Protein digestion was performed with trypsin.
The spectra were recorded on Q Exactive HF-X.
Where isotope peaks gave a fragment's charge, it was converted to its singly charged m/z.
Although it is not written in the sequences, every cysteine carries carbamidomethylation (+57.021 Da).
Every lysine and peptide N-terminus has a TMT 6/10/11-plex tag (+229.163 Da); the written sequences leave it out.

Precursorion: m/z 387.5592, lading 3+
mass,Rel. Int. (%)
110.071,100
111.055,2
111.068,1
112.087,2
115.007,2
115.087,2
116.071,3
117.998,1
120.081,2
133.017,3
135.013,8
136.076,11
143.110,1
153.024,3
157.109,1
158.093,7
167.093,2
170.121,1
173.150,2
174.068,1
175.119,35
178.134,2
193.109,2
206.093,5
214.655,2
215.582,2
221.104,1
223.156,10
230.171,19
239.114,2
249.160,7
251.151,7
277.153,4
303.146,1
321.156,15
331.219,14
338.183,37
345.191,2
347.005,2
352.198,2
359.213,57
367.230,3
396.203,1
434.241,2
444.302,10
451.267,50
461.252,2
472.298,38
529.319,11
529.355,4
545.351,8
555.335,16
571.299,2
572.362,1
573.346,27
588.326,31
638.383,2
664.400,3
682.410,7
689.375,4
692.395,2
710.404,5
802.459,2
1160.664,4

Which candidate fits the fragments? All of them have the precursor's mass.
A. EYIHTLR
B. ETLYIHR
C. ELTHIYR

Final answer: C, ELTHIYR.

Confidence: very strong
Fragment assignments:
* 110.071 = imm H
* 359.213 = b1+
* 451.267 = y3+
* 472.298 = b2+
* 338.183 = y2+
* 175.119 = y1+
* 588.326 = y4+
* 573.346 = b3+
* 230.171 = tag ion
* 555.335 = b3-H2O+
* 321.156 = y2-NH3+
* 331.219 = a1+
* 136.076 = imm Y
* 444.302 = a2+
* 223.156 = int HI-CO
* 545.351 = a3+
* 249.160 = int IY-CO
* 158.093 = y1-NH3+
* 251.151 = int HI
* 682.410 = a4+
* 710.404 = b4+
* 689.375 = y5+
* 277.153 = int IY
* 1160.664 = precursor+
* 112.087 = imm R-NH3
* 692.395 = b4-H2O+
* 434.241 = y3-NH3+
* 352.198 = int LTH
* 571.299 = y4-NH3+
* 239.114 = int TH
* 802.459 = y6+
* 345.191 = y5++
* 157.109 = y1-H2O+
* 221.104 = int TH-H2O